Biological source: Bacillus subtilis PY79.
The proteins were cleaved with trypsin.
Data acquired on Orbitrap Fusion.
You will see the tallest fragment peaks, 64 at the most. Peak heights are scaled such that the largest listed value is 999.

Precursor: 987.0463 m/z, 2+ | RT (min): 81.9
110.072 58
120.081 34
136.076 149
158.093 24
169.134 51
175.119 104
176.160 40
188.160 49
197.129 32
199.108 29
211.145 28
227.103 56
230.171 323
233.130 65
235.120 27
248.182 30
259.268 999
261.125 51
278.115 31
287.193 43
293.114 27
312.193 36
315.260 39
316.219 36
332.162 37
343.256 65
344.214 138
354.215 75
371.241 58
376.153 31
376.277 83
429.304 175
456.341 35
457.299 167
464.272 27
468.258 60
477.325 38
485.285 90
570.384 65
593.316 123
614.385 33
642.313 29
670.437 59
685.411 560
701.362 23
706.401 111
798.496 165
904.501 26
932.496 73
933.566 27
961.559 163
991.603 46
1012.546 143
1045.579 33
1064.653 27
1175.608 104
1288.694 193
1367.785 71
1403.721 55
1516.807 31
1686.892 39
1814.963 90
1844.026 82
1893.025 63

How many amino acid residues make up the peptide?
The peptide is 16 residues long.

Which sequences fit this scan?
(tmt)-GGIIDIYPLTSENPVR
P(correct): 0.99

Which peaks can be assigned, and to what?
immonium Y at 136.076 | y1-NH3 at 158.093 | internal PV-CO at 169.134 | y1 at 175.119 | internal PV at 197.129 | internal PL at 211.145 | cleaved tag at 230.171 | internal YP-CO at 233.130 | internal YP at 261.125 | b1 at 287.193 | internal PLT at 312.193 | a2 at 316.219 | b2 at 344.214 | y3-NH3 at 354.215 | y3 at 371.241 | a3 at 429.304 | b3 at 457.299 | y4-NH3 at 468.258 | y4 at 485.285 | b4 at 570.384 | internal PLTSEN at 642.313 | b5 at 685.411 | y6 at 701.362 | b6 at 798.496 | a7 at 933.566 | b7 at 961.559 | y9 at 1012.546 | y10 at 1175.608 | y11 at 1288.694 | y12 at 1403.721 | y13 at 1516.807